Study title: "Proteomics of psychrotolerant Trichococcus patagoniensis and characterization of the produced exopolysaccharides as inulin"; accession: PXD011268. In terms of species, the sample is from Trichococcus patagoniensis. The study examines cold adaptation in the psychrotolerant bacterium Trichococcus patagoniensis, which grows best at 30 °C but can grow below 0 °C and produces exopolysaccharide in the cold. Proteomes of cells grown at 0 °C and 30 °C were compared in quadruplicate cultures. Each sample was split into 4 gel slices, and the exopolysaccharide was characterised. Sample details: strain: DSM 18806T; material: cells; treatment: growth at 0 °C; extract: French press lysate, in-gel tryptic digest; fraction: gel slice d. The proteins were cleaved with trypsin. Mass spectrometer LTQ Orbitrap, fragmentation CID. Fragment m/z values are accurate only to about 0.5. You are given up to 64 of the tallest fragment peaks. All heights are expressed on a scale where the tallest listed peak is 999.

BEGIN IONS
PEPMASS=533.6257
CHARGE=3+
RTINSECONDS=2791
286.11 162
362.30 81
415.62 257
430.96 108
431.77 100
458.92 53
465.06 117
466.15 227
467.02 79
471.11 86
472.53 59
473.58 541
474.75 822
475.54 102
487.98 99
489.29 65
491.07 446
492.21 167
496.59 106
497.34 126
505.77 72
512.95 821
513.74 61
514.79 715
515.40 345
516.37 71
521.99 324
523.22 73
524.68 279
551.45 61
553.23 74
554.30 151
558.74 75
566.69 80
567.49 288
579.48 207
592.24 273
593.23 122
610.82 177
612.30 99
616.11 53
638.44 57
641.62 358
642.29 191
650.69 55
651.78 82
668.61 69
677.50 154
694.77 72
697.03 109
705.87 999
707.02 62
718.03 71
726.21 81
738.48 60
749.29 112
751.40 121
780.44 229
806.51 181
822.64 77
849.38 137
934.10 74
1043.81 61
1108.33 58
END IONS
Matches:
* TSQVSLEKFLSGFR (confident)
Calculated mass: 1597.8464 Da
Error: +5.5 ppm
Share of listed intensity explained: 26%
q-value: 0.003
Protein match: DegV family protein with EDD domain (C8U37_1107, A0A2T5IJW6)
Residues: 58-71
Organism: Trichococcus patagoniensis
Neutral mass: 1597.855 Da
Matched peaks: 466.15 = y_4, 467.02 = y_4 isotope, 471.11 = y_12+++, 567.49 = b_10++, 579.48 = y_5, 592.24 = y_10++, 610.82 = b_11++, 641.62 = y_11++, 697.03 = y_12-H2O++, 705.87 = y_12++, 726.21 = y_6, 749.29 = y_13++